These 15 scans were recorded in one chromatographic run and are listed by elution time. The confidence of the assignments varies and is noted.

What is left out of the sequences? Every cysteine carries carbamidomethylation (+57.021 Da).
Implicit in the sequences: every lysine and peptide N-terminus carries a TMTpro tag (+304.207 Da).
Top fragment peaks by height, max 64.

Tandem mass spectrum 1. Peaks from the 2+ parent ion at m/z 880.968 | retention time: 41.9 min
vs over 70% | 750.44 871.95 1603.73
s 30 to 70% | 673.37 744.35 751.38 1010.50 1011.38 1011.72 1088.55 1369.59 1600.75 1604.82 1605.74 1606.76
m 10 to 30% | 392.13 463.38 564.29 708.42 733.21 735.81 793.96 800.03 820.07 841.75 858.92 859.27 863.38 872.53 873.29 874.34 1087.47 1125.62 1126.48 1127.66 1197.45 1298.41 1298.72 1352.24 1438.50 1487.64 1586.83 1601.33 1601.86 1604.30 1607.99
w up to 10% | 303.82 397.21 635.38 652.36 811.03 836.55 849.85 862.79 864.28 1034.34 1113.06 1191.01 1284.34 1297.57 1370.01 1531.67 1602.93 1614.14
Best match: SATADHAETNLAVR as its M+1 isotope 85%; else SATADHAETN(+0.98)LAVR 10%
A deamidated peptide is hard to tell from a heavier isotope of the unmodified one.
Formula: C67[13C]7H123N21[15N]2O26
Bond coverage: 8 of 13
Protein: DUF3052 domain-containing protein (KY5_2446c, A0A291Q7R5)
Matched peaks under the best match:
mz,ion
673.37,y6+
1010.50,y9+
1125.62,y10+
1297.57,y12+
392.13,b1+
463.38,b2+
564.29,b3+
635.38,b4+
750.44,b5+
1087.47,b8+
708.42,b11++
744.35,b12++

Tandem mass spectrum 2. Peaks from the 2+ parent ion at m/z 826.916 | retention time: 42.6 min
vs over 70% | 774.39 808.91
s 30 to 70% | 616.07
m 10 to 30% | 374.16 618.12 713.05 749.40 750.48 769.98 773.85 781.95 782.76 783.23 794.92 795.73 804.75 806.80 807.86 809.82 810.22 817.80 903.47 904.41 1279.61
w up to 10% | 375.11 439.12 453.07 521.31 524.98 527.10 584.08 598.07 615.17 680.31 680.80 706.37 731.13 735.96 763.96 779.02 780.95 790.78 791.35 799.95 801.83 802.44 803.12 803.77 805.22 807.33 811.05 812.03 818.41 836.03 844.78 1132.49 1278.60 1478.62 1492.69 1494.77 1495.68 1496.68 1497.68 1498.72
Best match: TDLDGNTAADGAAR as its M+1 isotope 30%
Matched peaks:
mz,ion
374.16,y4+
521.31,b2+
749.40,b4+
1278.60,b10+
903.47,y10+ or b6-NH3+

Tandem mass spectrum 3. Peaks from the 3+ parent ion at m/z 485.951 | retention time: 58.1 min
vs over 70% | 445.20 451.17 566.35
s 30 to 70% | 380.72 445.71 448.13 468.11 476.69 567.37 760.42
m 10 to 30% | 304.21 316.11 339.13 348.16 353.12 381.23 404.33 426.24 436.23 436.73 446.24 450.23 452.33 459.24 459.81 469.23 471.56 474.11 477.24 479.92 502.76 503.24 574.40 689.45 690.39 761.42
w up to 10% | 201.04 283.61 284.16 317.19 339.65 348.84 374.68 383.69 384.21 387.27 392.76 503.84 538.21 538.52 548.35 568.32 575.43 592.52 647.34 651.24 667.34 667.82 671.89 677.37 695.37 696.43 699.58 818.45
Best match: VGLDAEDK as its M+1 isotope 99%
Formula: C51[13C]14H109N11[15N]4O21
Bond coverage: 6 of 7
Protein: Methyltransferase, putative (KY5_0156c, A0A291Q106)
Matched peaks:
mz,ion
451.17,y1+
566.35,y2+
695.37,y3+
348.16,y3++
383.69,y4++
404.33,b1+
574.40,b3+
689.45,b4+
760.42,b5+
380.72,b5++
445.20,b6++
502.76,b7++
548.35,y2-H2O+
677.37,y3-H2O+
374.68,y4-H2O++
436.23,b6-H2O++
479.92,precursor-H2O+++
452.33,y1+ 13C
567.37,y2+ 13C
761.42,b5+ 13C

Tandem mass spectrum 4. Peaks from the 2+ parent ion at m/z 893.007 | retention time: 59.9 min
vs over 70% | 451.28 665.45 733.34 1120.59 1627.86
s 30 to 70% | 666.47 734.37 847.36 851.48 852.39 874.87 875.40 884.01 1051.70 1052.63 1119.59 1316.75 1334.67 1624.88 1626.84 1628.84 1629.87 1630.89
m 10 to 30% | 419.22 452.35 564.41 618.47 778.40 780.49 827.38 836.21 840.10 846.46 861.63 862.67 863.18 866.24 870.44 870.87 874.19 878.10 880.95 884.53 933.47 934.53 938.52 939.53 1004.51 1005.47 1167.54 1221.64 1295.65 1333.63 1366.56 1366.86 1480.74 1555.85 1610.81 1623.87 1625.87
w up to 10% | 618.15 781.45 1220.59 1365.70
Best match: NAQDLSADTIK as its M+1 isotope 99%
Formula: C64[13C]14H132N16[15N]4O26
Bond coverage: 9 of 10
Protein: DNA polymerase III subunit delta (KY5_2680c, A0A291Q824)
Matched peaks:
mz,ion
451.28,y1+
564.41,y2+
665.45,y3+
780.49,y4+
851.48,y5+
938.52,y6+
1051.70,y7+
1365.70,y10+
419.22,b1+
618.47,b3+
733.34,b4+
846.46,b5+
933.47,b6+
1004.51,b7+
1119.59,b8+
1220.59,b9+
1333.63,b10+
452.35,y1+ 13C
934.53,b6+ 13C
939.53,y6+ 13C

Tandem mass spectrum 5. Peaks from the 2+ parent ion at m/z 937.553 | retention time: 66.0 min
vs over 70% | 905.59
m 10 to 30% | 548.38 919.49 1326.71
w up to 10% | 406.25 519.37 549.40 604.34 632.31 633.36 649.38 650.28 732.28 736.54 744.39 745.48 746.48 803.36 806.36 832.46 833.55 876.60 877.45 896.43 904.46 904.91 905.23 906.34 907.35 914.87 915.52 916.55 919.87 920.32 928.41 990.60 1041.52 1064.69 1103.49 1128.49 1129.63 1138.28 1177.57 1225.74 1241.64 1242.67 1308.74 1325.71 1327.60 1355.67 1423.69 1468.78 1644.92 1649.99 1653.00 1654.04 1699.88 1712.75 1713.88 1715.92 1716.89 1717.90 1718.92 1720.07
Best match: TIILSTGM(+15.99)STPK as its M+1 isotope 90%
Formula: C70[13C]14H147N15[15N]4O25S
Bond coverage: 9 of 11
Protein: N-acetylneuraminate synthase (KY5_4998, A0A291QES1)
Matched peaks:
mz,ion
548.38,y2+
649.38,y3+
736.54,y4+
1128.49,y8+
1241.64,y9+
406.25,b1+
519.37,b2+
745.48,b4+
832.46,b5+
990.60,b7+
1325.71,b10+
915.52,b6-H2O+
905.59,a6+
549.40,y2+ 13C
746.48,b4+ 13C
916.55,b6-H2O+ 13C

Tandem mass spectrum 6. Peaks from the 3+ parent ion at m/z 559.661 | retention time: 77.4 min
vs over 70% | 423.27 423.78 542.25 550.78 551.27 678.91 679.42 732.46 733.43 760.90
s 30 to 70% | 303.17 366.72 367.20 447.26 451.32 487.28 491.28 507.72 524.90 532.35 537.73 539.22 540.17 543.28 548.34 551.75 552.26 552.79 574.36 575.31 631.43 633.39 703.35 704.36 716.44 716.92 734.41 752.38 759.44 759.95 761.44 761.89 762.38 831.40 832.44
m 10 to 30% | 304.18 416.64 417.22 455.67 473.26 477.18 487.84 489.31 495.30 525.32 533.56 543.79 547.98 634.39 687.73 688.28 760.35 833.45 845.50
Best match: SLGAVLQEGTLGAR as its M+1 isotope 90%
Formula: C66[13C]7H127N19[15N]2O23
Bond coverage: 6 of 13
Protein: non-specific serine/threonine protein kinase (KY5_4866, A0A291QEG9)
Matched peaks:
mz,ion
303.17,y3+
574.36,y6+
703.35,y7+
831.40,y8+
416.64,y8++
473.26,y9++
633.39,b4+
732.46,b5+
845.50,b6+
687.73,b11++

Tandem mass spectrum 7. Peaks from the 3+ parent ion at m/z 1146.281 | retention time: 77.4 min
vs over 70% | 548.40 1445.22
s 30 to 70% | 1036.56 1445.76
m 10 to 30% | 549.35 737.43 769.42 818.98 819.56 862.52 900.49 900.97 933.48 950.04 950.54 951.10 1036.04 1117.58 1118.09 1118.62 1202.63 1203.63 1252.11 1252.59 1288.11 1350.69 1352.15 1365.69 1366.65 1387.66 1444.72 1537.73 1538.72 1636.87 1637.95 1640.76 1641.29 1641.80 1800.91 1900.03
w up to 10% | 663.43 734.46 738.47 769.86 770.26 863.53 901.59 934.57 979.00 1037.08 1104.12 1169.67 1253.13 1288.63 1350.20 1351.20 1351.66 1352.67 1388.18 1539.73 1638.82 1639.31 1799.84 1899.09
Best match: MSVDKPTGIVYVGDYGPDAGAADPK as its M+1 isotope 99%
Formula: C135[13C]21H246N30[15N]6O47S
Bond coverage: 12 of 24
Protein: Cytochrome (KY5_6931, A0A291QJP6)
Matched peaks:
mz,ion
548.40,y2+
663.43,y3+
734.46,y4+
862.52,y6+
933.48,y7+
1202.63,y10+
1365.69,y11+
1537.73,y13+
1799.84,y15+
1350.20,y21++
737.43,b4+
1169.67,b5+
1899.09,b12+
979.00,b13++
1036.56,b14++
1118.09,b15++
1252.59,b18++
1288.11,b19++
1352.15,b21++
1387.66,b22++
1445.22,b23++
769.42,y13++ or b9++
818.98,y14++ or b10++
950.04,y16++ or b12++
1636.87,y14+ or b10+
549.35,y2+ 13C
738.47,b4+ 13C
863.53,y6+ 13C
934.57,y7+ 13C
1203.63,y10+ 13C
1366.65,y11+ 13C
1538.72,y13+ 13C
1900.03,b12+ 13C

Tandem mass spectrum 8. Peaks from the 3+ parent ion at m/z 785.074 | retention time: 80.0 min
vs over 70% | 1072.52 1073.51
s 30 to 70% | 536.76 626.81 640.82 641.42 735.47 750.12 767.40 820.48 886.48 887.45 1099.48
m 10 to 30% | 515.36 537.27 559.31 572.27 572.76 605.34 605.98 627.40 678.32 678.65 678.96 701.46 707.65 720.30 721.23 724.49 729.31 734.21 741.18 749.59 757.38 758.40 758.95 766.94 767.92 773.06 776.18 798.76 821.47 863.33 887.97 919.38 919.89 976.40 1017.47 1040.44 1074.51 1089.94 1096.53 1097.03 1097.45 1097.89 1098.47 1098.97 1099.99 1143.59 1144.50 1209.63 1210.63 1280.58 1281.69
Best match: ETWVHDAHWEELIQVR as its M+1 isotope 65%; else ETWVHDAHWEELIQ(+0.98)VR 30%
A deamidated peptide is hard to tell from a heavier isotope of the unmodified one.
Protein: Alpha/beta hydrolase fold (KY5_3572, A0A291Q9W6)
Matched peaks under the best match:
mz,ion
515.36,y4+
757.38,y6+
886.48,y7+
1209.63,y9+
605.34,y9++
766.94,y12++
820.48,b4+
1143.59,b7+
572.27,b7++
863.33,b11++
919.89,b12++
976.40,b13++
1040.44,b14++
536.76,y8++ or b6++
640.82,y10++ or b8++
1072.52,y8+ or b6+
1280.58,b8+ or y10+
821.47,b4+ 13C

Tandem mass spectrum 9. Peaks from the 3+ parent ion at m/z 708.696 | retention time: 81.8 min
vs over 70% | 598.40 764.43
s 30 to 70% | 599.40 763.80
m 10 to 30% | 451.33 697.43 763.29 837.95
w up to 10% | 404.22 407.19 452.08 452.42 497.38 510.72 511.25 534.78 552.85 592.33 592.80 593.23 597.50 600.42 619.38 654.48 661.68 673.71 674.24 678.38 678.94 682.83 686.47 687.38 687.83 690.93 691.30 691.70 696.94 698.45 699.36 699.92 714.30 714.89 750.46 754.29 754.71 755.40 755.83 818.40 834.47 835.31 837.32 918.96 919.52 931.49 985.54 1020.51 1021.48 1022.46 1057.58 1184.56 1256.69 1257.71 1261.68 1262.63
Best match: GEN(+0.98)GDGWYDQVFK 55%; else GENGDGWYDQVFK as its M+1 isotope 35%
A deamidated peptide is hard to tell from a heavier isotope of the unmodified one.
Protein: Ferric iron ABC transporter, iron-binding protein (KY5_2996c, A0A291Q9A5)
Matched peaks under the best match:
mz,ion
451.33,y1+
598.40,y2+
697.43,y3+
1021.48,b7+
511.25,b7++
1184.56,b8+
592.80,b8++
714.30,b10++
763.80,b11++
599.40,y2+ 13C
698.45,y3+ 13C
1022.46,b7+ 13C

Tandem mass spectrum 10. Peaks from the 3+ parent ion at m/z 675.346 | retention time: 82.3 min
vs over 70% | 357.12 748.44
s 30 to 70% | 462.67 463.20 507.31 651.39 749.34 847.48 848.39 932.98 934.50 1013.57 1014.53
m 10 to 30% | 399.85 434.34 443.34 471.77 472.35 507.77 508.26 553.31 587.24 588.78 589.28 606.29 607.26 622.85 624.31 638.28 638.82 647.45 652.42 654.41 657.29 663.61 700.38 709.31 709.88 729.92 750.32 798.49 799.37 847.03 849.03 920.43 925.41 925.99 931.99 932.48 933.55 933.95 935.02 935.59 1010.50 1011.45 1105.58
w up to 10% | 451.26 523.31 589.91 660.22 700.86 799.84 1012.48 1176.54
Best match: FAQFSGAYVAAYMHR as its M+1 isotope 99%
Formula: C88[13C]7H136N22[15N]2O23S
Bond coverage: 8 of 14
Protein: Elongation factor Ts (tsf, A0A291QGI1)
Matched peaks:
mz,ion
443.34,y3+
606.29,y4+
748.44,y6+
847.48,y7+
1010.50,y8+
523.31,b2+
651.39,b3+
798.49,b4+
1013.57,b7+
507.31,b7++
1176.54,b8+
588.78,b8++
638.28,b9++
709.31,b11++
700.38,b11-H2O++
652.42,b3+ 13C
799.37,b4+ 13C
1011.45,y8+ 13C
1014.53,b7+ 13C

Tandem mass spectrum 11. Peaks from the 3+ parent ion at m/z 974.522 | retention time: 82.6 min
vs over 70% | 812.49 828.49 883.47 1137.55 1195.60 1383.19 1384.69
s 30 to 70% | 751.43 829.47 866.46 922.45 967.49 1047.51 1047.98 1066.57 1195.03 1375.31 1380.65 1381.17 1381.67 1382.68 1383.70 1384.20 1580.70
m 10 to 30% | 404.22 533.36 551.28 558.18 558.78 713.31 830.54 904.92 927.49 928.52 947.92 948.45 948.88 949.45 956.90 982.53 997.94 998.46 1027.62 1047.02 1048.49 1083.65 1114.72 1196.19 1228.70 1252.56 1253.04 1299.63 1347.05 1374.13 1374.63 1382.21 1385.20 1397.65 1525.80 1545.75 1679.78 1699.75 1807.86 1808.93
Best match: IDYFRDPNAPEAN(+0.98)SVVPSVTAVVR 55%; else IDYFRDPN(+0.98)APEANSVVPSVTAVVR 10%
Matched peaks under the best match:
mz,ion
828.49,y8+
927.49,y9+
1228.70,y12+
1299.63,y13+
1525.80,y15+
1807.86,y18+
1195.60,y22++
1253.04,y23++
533.36,b2+
1114.72,b6+
558.18,b6++
948.45,b14++
998.46,b15++
1047.51,b16++
1374.63,b23++
713.31,y7-H2O+
982.53,b5-NH3+
904.92,b13++ or y18++
928.52,y9+ 13C

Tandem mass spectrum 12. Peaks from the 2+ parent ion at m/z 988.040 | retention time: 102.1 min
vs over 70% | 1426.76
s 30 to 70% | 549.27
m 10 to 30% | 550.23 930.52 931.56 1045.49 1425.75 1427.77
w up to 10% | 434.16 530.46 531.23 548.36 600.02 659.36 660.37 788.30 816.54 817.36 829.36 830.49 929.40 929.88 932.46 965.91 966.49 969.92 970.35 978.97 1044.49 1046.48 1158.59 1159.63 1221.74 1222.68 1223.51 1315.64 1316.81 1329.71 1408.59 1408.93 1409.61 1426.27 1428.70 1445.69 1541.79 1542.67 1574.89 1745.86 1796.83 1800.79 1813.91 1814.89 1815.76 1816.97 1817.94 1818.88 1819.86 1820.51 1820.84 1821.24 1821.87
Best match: EDPGLIDTAVEEILR as its M+1 isotope 99%
Formula: C80[13C]7H145N19[15N]2O30
Bond coverage: 6 of 14
Protein: Putative cytochrome P450 hydroxylase (KY5_0292c, A0A291Q0P5)
Matched peaks:
mz,ion
659.36,y5+
930.52,y8+
1045.49,y9+
1158.59,y10+
1425.75,y13+
434.16,b1+
549.27,b2+
816.54,b5+
929.40,b6+
1044.49,b7+
1315.64,b10+
1426.76,b11-H2O+
550.23,b2+ 13C
1046.48,y9+ 13C
1316.81,b10+ 13C
1427.77,b11-H2O+ 13C

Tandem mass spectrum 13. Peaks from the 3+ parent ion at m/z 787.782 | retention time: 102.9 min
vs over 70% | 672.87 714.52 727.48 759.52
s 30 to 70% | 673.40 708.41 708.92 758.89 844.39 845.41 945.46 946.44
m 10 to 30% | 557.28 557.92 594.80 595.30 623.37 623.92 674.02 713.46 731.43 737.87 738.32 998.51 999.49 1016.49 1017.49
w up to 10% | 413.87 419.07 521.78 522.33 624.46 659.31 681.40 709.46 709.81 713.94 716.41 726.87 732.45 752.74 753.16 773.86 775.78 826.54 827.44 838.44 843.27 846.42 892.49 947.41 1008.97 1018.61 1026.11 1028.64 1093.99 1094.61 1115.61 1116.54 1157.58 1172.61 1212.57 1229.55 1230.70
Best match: LPVVLFSAGGVATPADAALMR as its M+1 isotope 90%
Formula: C101[13C]7H179N25[15N]2O29S
Bond coverage: 9 of 20
Protein: Pyridoxal 5'-phosphate synthase subunit PdxS (pdxS, A0ABY3WQT4)
Matched peaks:
mz,ion
844.39,y8+
945.46,y9+
1016.49,y10+
1115.61,y11+
1172.61,y12+
1229.55,y13+
713.46,b4+
826.54,b5+
623.37,b10++
672.87,b11++
708.92,b12++
758.89,b13++
843.27,b15++
659.31,y6-NH3+
998.51,y10-H2O+
845.41,y8+ 13C
946.44,y9+ 13C
999.49,y10-H2O+ 13C

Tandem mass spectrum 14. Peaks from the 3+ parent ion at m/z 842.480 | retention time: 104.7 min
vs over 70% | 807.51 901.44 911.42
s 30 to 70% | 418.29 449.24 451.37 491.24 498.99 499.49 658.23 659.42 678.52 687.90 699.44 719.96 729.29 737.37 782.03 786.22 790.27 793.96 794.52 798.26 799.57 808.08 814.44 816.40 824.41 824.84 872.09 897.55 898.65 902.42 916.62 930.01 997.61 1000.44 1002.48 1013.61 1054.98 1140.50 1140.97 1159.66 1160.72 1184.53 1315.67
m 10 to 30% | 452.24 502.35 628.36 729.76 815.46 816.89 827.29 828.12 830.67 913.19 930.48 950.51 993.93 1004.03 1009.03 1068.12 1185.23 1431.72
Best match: IPLAVVVVDGSGLVSHWSTGAR as its M+1 isotope 99%
Formula: C108[13C]7H187N29[15N]2O32
Bond coverage: 9 of 21
Protein: PAS domain-containing protein (KY5_6797, A0A291QK52)
Matched peaks:
mz,ion
491.24,y5+
901.44,y8+
1000.44,y9+
658.23,y13++
418.29,b1+
628.36,b3+
699.44,b4+
897.55,b6+
1140.50,b20++
814.44,y7+ or y16++
1009.03,b17-H2O++ or b17-NH3++

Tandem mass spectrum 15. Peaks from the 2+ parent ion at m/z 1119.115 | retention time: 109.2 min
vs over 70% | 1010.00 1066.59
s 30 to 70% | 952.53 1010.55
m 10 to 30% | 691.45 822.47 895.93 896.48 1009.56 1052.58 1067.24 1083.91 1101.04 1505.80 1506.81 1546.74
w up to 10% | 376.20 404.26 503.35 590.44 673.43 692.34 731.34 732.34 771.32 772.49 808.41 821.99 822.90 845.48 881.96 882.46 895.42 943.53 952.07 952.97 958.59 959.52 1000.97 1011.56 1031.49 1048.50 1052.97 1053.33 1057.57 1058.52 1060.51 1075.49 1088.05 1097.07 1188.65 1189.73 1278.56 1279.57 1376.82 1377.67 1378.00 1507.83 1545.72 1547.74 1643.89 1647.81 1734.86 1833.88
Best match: VVSTPGLTFGLEHFLDLS as its M+1 isotope 90%
Formula: C98[13C]7H163N21[15N]2O30
Bond coverage: 12 of 17
Protein: 4-hydroxy-tetrahydrodipicolinate reductase (dapB, A0A291QHG9)
Matched peaks:
mz,ion
731.34,y6+
1278.56,y11+
1545.72,y14+
404.26,b1+
503.35,b2+
590.44,b3+
691.45,b4+
845.48,b6+
958.59,b7+
1376.82,b11+
1505.80,b12+
821.99,b13++
895.93,b14++
952.53,b15++
1010.00,b16++
673.43,b4-H2O+
1188.65,b9-H2O+
376.20,a1+
692.34,b4+ 13C
732.34,y6+ 13C
959.52,b7+ 13C
1377.67,b11+ 13C

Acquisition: Taxonomy: Streptomyces formicae. Sample conditions: material: whole-cell biomass; medium: SFM agar; time: 5 days growth. Digestion: trypsin. Mass spectrometer Orbitrap Eclipse, fragmentation CID. Fragment masses are of low resolution, good to about 0.5 m/z.